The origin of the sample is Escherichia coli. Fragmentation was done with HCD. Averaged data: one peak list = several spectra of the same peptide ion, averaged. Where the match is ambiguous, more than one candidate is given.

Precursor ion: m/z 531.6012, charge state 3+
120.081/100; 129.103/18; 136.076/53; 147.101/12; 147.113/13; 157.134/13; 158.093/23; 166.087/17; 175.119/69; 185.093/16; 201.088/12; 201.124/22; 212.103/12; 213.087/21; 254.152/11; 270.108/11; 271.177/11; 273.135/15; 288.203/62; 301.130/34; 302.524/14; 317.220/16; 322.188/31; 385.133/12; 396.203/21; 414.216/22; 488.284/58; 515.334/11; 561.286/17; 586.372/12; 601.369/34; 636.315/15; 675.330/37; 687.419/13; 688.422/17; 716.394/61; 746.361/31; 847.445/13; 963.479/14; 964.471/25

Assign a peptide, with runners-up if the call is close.
HYLFNAMDIAEIR - 0.99

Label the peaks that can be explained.
  175.119 y(1)
  288.203 y(2)
  488.284 y(4)
  601.369 y(5)
  716.394 y(6)
  847.445 y(7)
  301.130 b(2)
  414.216 b(3)
  561.286 b(4)
  675.330 b(5)
  746.361 b(6)
  158.093 y(1)-17
  271.177 y(2)-17
  396.203 b(3)-18
  273.135 a(2)
  201.088 int(AE)
  120.081 immonium F
  136.076 immonium Y

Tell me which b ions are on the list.
b2, b3, b4, b5 and b6.

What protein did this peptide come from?
33 kDa chaperonin (hslO, P0A6Y5), residues 269 to 281.

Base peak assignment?
mz=120.081; ion=immonium F; description=the immonium ion of phenylalanine

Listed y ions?
y1, y2, y4, y5, y6 and y7.